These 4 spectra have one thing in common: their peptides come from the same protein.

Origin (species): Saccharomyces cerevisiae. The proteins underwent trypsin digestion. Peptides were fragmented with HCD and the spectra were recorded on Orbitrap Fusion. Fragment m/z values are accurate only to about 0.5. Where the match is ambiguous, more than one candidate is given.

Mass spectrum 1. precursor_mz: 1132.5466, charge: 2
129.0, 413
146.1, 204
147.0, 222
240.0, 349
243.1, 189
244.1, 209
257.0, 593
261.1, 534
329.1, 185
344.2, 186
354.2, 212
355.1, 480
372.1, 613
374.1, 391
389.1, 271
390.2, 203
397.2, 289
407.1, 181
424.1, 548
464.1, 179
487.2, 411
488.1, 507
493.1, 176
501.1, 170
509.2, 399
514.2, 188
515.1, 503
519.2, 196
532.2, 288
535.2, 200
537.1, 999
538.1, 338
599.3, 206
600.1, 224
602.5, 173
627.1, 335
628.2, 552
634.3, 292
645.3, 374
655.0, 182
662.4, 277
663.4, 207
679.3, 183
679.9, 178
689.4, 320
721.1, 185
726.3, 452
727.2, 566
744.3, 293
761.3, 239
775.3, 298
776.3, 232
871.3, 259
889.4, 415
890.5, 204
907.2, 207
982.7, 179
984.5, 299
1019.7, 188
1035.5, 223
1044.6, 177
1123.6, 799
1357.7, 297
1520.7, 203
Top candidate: QQDC[+57.0215]IVYPSENQLSDIINK
Est. probability: 0.99
Explained peaks:
129.0, 413 <y(1)-H2O>
146.1, 204 <unknown>
147.0, 222 <y(1)>
240.0, 349 <b(2)-NH3>
243.1, 189 <y(2)-H2O>
244.1, 209 <y(2)-NH3>
257.0, 593 <b(2)>
261.1, 534 <y(2)>
329.1, 185 <unknown>
344.2, 186 <a(3)>
354.2, 212 <b(3)-H2O>
355.1, 480 <b(3)-NH3>
372.1, 613 <b(3)>
374.1, 391 <y(3)>
389.1, 271 <unknown>
390.2, 203 <unknown>
397.2, 289 <unknown>
407.1, 181 <unknown>
424.1, 548 <unknown>
464.1, 179 <unknown>
487.2, 411 <y(4)>
488.1, 507 <unknown>
493.1, 176 <unknown>
501.1, 170 <unknown>
509.2, 399 <unknown>
514.2, 188 <b(4)-H2O>
515.1, 503 <b(4)-NH3>
519.2, 196 <unknown>
532.2, 288 <b(4)>
535.2, 200 <unknown>
537.1, 999 <unknown>
538.1, 338 <unknown>
599.3, 206 <unknown>
600.1, 224 <unknown>
602.5, 173 <y(5)>
627.1, 335 <b(5)-H2O>
628.2, 552 <b(5)-NH3>
634.3, 292 <unknown>
645.3, 374 <b(5)>
655.0, 182 <unknown>
662.4, 277 <unknown>
663.4, 207 <unknown>
679.3, 183 <y(12)++>
679.9, 178 <unknown>
689.4, 320 <y(6)>
721.1, 185 <unknown>
726.3, 452 <b(6)-H2O>
727.2, 566 <b(6)-NH3>
744.3, 293 <b(6)>
761.3, 239 <unknown>
775.3, 298 <unknown>
776.3, 232 <unknown>
871.3, 259 <unknown>
889.4, 415 <b(7)-H2O>
890.5, 204 <b(7)-H2O iso1>
907.2, 207 <b(7)>
982.7, 179 <unknown>
984.5, 299 <unknown>
1019.7, 188 <unknown>
1035.5, 223 <unknown>
1044.6, 177 <y(9)>
1123.6, 799 <precursor-H2O++>
1357.7, 297 <y(12)>
1520.7, 203 <y(13)>

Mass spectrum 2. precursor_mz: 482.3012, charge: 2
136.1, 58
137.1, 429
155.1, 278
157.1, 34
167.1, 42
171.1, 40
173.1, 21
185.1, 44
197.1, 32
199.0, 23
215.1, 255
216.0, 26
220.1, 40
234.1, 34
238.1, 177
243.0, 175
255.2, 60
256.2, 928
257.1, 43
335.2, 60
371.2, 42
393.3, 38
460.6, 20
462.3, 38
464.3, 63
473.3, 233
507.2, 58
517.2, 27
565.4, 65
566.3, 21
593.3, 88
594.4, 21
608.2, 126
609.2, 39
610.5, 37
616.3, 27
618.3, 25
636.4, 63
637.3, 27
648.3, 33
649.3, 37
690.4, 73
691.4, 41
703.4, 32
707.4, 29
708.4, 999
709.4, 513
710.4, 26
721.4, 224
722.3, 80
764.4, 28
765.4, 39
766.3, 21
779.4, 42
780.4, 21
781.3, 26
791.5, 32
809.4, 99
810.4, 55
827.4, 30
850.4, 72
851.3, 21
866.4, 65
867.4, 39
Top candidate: R[+10.0083]LLSIDTK[+8.0142]
Est. probability: 0.99
Explained peaks:
136.1, 58 <unknown>
137.1, 429 <y(1)-H2O>
155.1, 278 <y(1)>
157.1, 34 <unknown>
167.1, 42 <unknown>
171.1, 40 <unknown>
173.1, 21 <unknown>
185.1, 44 <unknown>
197.1, 32 <unknown>
199.0, 23 <unknown>
215.1, 255 <unknown>
216.0, 26 <unknown>
220.1, 40 <unknown>
234.1, 34 <unknown>
238.1, 177 <y(2)-H2O>
243.0, 175 <y(4)++>
255.2, 60 <unknown>
256.2, 928 <y(2)>
257.1, 43 <unknown>
335.2, 60 <unknown>
371.2, 42 <y(3)>
393.3, 38 <b(3)>
460.6, 20 <unknown>
462.3, 38 <b(4)-H2O>
464.3, 63 <unknown>
473.3, 233 <precursor-H2O++>
507.2, 58 <unknown>
517.2, 27 <unknown>
565.4, 65 <a(5)>
566.3, 21 <unknown>
593.3, 88 <b(5)>
594.4, 21 <b(5) iso1>
608.2, 126 <unknown>
609.2, 39 <unknown>
610.5, 37 <unknown>
616.3, 27 <unknown>
618.3, 25 <unknown>
636.4, 63 <unknown>
637.3, 27 <unknown>
648.3, 33 <unknown>
649.3, 37 <unknown>
690.4, 73 <b(6)-H2O>
691.4, 41 <unknown>
703.4, 32 <unknown>
707.4, 29 <unknown>
708.4, 999 <b(6)>
709.4, 513 <b(6) iso1>
710.4, 26 <unknown>
721.4, 224 <unknown>
722.3, 80 <unknown>
764.4, 28 <unknown>
765.4, 39 <unknown>
766.3, 21 <unknown>
779.4, 42 <y(7)-H2O>
780.4, 21 <unknown>
781.3, 26 <unknown>
791.5, 32 <b(7)-H2O>
809.4, 99 <b(7)>
810.4, 55 <b(7) iso1>
827.4, 30 <unknown>
850.4, 72 <unknown>
851.3, 21 <unknown>
866.4, 65 <unknown>
867.4, 39 <unknown>

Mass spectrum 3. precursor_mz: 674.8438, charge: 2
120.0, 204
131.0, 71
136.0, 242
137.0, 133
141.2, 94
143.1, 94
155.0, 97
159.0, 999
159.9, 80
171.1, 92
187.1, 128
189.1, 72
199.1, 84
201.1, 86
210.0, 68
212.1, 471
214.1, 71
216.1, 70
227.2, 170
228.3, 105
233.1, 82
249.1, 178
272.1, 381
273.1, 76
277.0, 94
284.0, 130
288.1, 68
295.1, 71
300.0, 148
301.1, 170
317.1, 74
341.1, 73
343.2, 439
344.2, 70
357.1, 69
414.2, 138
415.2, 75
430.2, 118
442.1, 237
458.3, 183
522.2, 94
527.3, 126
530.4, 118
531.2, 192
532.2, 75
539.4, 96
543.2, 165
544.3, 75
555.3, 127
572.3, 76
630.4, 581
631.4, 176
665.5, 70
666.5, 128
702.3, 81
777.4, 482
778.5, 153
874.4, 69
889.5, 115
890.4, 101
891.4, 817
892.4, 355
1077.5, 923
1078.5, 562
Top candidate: TGIWNFSTVMGK[+8.0142]
Est. probability: 0.99
Explained peaks:
120.0, 204 <Imm-F>
131.0, 71 <a(2)>
136.0, 242 <unknown>
137.0, 133 <unknown>
141.2, 94 <b(2)-H2O>
143.1, 94 <unknown>
155.0, 97 <y(1)>
159.0, 999 <unknown>
159.9, 80 <unknown>
171.1, 92 <unknown>
187.1, 128 <unknown>
189.1, 72 <unknown>
199.1, 84 <unknown>
201.1, 86 <unknown>
210.0, 68 <unknown>
212.1, 471 <y(2)>
214.1, 71 <unknown>
216.1, 70 <unknown>
227.2, 170 <unknown>
228.3, 105 <unknown>
233.1, 82 <unknown>
249.1, 178 <unknown>
272.1, 381 <b(3)>
273.1, 76 <unknown>
277.0, 94 <unknown>
284.0, 130 <unknown>
288.1, 68 <unknown>
295.1, 71 <unknown>
300.0, 148 <unknown>
301.1, 170 <unknown>
317.1, 74 <unknown>
341.1, 73 <unknown>
343.2, 439 <y(3)>
344.2, 70 <unknown>
357.1, 69 <unknown>
414.2, 138 <unknown>
415.2, 75 <unknown>
430.2, 118 <a(4)>
442.1, 237 <y(4)>
458.3, 183 <b(4)>
522.2, 94 <unknown>
527.3, 126 <unknown>
530.4, 118 <y(9)-H2O++>
531.2, 192 <unknown>
532.2, 75 <unknown>
539.4, 96 <y(9)++>
543.2, 165 <y(5)>
544.3, 75 <unknown>
555.3, 127 <b(5)-NH3>
572.3, 76 <b(5)>
630.4, 581 <y(6)>
631.4, 176 <y(6) iso1>
665.5, 70 <unknown>
666.5, 128 <unknown>
702.3, 81 <b(6)-NH3>
777.4, 482 <y(7)>
778.5, 153 <y(7) iso1>
874.4, 69 <y(8)-NH3>
889.5, 115 <unknown>
890.4, 101 <unknown>
891.4, 817 <y(8)>
892.4, 355 <y(8) iso1>
1077.5, 923 <y(9)>
1078.5, 562 <y(9) iso1>

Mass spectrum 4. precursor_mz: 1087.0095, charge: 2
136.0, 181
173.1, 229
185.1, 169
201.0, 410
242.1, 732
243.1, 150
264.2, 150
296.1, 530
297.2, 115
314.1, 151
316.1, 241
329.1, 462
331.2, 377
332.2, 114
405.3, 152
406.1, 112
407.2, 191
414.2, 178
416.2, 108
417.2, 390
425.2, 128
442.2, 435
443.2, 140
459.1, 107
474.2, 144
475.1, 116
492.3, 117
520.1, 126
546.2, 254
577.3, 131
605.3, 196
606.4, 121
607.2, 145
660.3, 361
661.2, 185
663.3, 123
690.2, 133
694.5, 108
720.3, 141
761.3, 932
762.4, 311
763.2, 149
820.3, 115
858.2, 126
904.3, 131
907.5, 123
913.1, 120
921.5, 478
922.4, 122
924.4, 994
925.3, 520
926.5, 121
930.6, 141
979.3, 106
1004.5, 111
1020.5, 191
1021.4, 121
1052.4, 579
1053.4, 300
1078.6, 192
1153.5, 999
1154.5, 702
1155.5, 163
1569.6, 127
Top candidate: LSLQYDSNVTQYTNETMR[+10.0083]
Est. probability: 0.99
Explained peaks:
136.0, 181 <Imm-Y>
173.1, 229 <a(2)>
185.1, 169 <y(1)>
201.0, 410 <b(2)>
242.1, 732 <unknown>
243.1, 150 <unknown>
264.2, 150 <unknown>
296.1, 530 <b(3)-H2O>
297.2, 115 <unknown>
314.1, 151 <b(3)>
316.1, 241 <y(2)>
329.1, 462 <unknown>
331.2, 377 <unknown>
332.2, 114 <unknown>
405.3, 152 <unknown>
406.1, 112 <unknown>
407.2, 191 <unknown>
414.2, 178 <a(4)>
416.2, 108 <unknown>
417.2, 390 <y(3)>
425.2, 128 <b(4)-NH3>
442.2, 435 <b(4)>
443.2, 140 <b(4) iso1>
459.1, 107 <unknown>
474.2, 144 <unknown>
475.1, 116 <unknown>
492.3, 117 <unknown>
520.1, 126 <unknown>
546.2, 254 <y(4)>
577.3, 131 <a(5) or y(9)++>
605.3, 196 <b(5)>
606.4, 121 <unknown>
607.2, 145 <unknown>
660.3, 361 <y(5)>
661.2, 185 <y(5) iso1>
663.3, 123 <unknown>
690.2, 133 <unknown>
694.5, 108 <unknown>
720.3, 141 <b(6)>
761.3, 932 <y(6)>
762.4, 311 <y(6) iso1>
763.2, 149 <unknown>
820.3, 115 <unknown>
858.2, 126 <unknown>
904.3, 131 <b(8)-NH3>
907.5, 123 <unknown>
913.1, 120 <unknown>
921.5, 478 <b(8) or y(15)-H2O++>
922.4, 122 <unknown>
924.4, 994 <y(7)>
925.3, 520 <y(7) iso1>
926.5, 121 <unknown>
930.6, 141 <y(15)++>
979.3, 106 <unknown>
1004.5, 111 <unknown>
1020.5, 191 <b(9)>
1021.4, 121 <b(9) iso1>
1052.4, 579 <y(8)>
1053.4, 300 <y(8) iso1>
1078.6, 192 <unknown>
1153.5, 999 <y(9)>
1154.5, 702 <y(9) iso1>
1155.5, 163 <unknown>
1569.6, 127 <unknown>

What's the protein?
Transaminated amino acid decarboxylase (ARO10, Q06408).

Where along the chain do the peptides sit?
RLLSIDTK (34-41), QQDCIVYPSENQLSDIINK (228-246), TGIWNFSTVMGK (281-292), LSLQYDSNVTQYTNETMR (392-409).

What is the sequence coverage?
The protein has 635 residues and they cover 57 of them (9%).